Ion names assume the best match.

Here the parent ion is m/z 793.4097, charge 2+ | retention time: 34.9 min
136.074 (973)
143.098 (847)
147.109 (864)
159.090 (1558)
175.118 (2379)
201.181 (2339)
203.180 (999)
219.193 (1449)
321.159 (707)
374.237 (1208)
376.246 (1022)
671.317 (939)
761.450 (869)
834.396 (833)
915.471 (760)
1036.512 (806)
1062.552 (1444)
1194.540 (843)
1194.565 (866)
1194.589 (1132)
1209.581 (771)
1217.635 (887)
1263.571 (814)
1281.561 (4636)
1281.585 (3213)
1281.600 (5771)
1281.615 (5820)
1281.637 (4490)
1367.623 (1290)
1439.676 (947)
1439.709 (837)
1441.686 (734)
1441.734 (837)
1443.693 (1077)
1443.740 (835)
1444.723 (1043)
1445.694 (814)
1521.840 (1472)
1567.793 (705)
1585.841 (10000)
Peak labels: 136.074 imm. Y, 159.090 imm. W, 175.118 y1, 321.159 y2-NH3, 671.317 y4, 834.396 y5, 915.471 b6, 1062.552 b7, 1194.565 y9
Proposed sequence: [iTRAQ8plex]-SSATTYFWYR
Match probability: 90%
Matched intensity: 15%
Backbone bonds with an ion: 5 of 9
Neutral mass: 1584.805 Da
Residues the ladder does not order: S2-T5, W8-Y9

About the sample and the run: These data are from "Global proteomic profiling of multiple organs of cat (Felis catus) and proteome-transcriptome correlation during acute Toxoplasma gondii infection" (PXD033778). The sample derives from Felis catus. Sample details: time: 7 days post-infection. Protease for the digest: trypsin. Spectra from TripleTOF 5600.